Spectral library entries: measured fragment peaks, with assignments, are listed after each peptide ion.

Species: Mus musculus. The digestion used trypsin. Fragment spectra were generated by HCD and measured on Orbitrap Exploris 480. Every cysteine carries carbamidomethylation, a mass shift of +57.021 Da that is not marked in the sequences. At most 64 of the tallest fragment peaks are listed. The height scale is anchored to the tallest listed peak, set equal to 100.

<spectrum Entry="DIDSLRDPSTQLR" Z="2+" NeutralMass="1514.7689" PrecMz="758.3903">
<Mz>110.071 129.102 141.102 147.113 175.119 183.150 201.123 204.134 211.143 228.172 229.118 275.125 288.204 339.201 344.145 351.203 417.251 431.178 437.229 454.230 472.252 531.265 540.266 540.765 586.822 599.792 608.796 635.814 644.336 644.832 684.360 700.360 700.879 701.392 701.855 708.879 718.374 736.376 741.366 743.391 749.388 749.881 815.391 817.413 835.433 841.413 900.374 942.466 950.457 955.493 971.408 1061.518 1062.505 1075.559 1078.518 1079.524 1084.496 1100.520 1216.586 1228.576 1270.638 1288.658 1313.668 1341.668</Mz>
<ab>13 37 3 4 15 5 9 6 4 3 5 5 7 2 4 3 3 3 12 3 3 3 4 5 52 5 12 4 3 36 3 6 41 100 8 5 3 5 4 5 17 24 71 4 3 4 4 14 7 6 7 3 3 3 7 23 5 3 5 6 5 25 3 5</ab>
<assignment>"" "" "" "" "y1" "" "a2" "" "" "" "b2" "" "y2" "" "b3" "y6(2+)" "" "b4" "" "" "int(DSLR)" "" "" "" "y10(2+)" "" "" "" "y11(2+)" "" "y6-NH3" "b6" "y12(2+)" "y6" "" "" "" "" "" "" "prec-H2O(2+)" "prec-NH3(2+)" "b7" "" "" "" "" "" "" "y8-NH3" "" "" "" "" "" "" "" "b10" "" "b11" "y11-NH3" "" "a12" "b12"</assignment>
</spectrum>
ID confidence: high, 99%

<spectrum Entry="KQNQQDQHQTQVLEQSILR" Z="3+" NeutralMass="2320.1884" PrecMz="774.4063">
<Mz>110.071 129.102 147.173 171.298 175.119 201.614 490.239 504.235 512.753 568.265 610.284 616.384 618.794 627.298 653.159 673.816 682.822 718.360 723.837 726.405 726.890 732.360 732.840 733.874 742.345 743.366 745.426 757.420 762.371 763.048 768.408 768.734 769.058 769.720 781.912 790.426 858.510 903.472 957.570 967.503 1007.482 1033.023 1033.531 1085.642 1088.553 1097.556 1186.685 1314.734</Mz>
<ab>26 44 14 12 20 11 27 22 15 44 20 22 24 14 13 24 49 12 16 14 14 35 17 15 44 20 37 18 15 24 31 100 90 17 15 16 72 16 51 13 23 20 39 28 19 15 61 16</ab>
<assignment>"imm. H" "" "" "" "y1" "" "" "b8(2+)" "" "b9(2+)" "b5-NH3" "y5" "b10(2+)" "" "" "b11-H2O(2+)" "b11(2+)" "" "b12-NH3(2+)" "y12(2+)" "" "b12(2+)" "" "" "b6" "" "y6" "" "" "" "prec-H2O(3+)" "prec-NH3(3+)" "" "" "y13-NH3(2+)" "y13(2+)" "y7" "y15-NH3(2+)" "y8" "y16-NH3(2+)" "b8" "y17(2+)" "y17(2+) M+1" "y9" "y18-NH3(2+)" "" "y10" "y11"</assignment>
</spectrum>
ID confidence: high, 99%

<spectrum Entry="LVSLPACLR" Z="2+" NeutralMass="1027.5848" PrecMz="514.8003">
<Mz>110.071 120.081 128.107 129.066 129.102 130.066 130.086 147.113 159.092 171.077 173.129 175.119 183.149 185.165 189.088 201.124 213.160 217.081 217.134 245.129 246.182 274.120 282.180 300.192 302.112 302.152 308.668 314.099 317.219 327.205 332.109 373.224 387.240 401.693 415.235 430.302 486.308 497.755 498.265 500.281 506.268 508.915 509.249 548.293 563.781 564.276 567.361 580.274 599.300 616.324 621.292 640.288 652.417 662.815 671.819 676.816 696.407 807.438 816.440 825.446 881.387 913.335 1011.533 1026.418</Mz>
<ab>5 9 3 3 16 3 11 19 18 4 100 4 3 19 6 18 8 8 2 3 6 4 6 3 3 4 4 2 8 2 9 3 4 3 3 5 3 3 3 3 6 5 3 2 10 5 7 2 2 21 7 3 3 3 11 3 11 2 25 16 3 3 8 3</ab>
<assignment>"" "" "" "" "" "" "" "" "" "" "" "y1" "" "a2" "" "" "b2" "" "" "" "" "" "b3-H2O" "b3" "" "" "y5(2+)" "" "" "" "" "" "" "" "" "" "" "" "" "" "" "" "" "" "" "" "" "" "y5-NH3" "y5" "" "" "" "" "" "" "" "" "y7" "" "" "" "" ""</assignment>
</spectrum>
ID confidence: fairly high, 95%